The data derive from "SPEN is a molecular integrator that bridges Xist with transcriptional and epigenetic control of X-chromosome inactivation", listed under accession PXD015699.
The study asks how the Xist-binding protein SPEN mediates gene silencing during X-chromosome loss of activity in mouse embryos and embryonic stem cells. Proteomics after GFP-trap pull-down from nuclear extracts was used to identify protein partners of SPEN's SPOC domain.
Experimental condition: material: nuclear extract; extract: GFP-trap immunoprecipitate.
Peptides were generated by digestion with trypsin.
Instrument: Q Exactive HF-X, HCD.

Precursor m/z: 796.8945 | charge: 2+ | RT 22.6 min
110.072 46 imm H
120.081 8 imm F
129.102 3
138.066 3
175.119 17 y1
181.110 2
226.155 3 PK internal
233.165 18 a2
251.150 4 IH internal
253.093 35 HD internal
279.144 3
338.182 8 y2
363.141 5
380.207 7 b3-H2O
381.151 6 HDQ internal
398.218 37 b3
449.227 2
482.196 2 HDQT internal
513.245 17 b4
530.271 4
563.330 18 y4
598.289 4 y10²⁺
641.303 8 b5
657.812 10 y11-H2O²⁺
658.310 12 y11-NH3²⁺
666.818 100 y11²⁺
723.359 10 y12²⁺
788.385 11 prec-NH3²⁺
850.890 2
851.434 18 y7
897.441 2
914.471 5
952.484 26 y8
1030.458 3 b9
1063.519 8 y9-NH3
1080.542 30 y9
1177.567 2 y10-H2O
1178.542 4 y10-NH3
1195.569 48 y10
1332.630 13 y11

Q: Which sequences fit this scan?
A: {"FIHDQTSSNPKYR": "firm, 99%"}

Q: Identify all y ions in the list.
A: y1, y2, y4, y7, y8, y9, y10, y11 and y12.

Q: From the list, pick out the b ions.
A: b3, b4, b5 and b9.

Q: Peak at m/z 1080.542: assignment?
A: Peak m/z 1080.542 -> y9: the last 9 residues (QTSSNPKYR), charge 1+.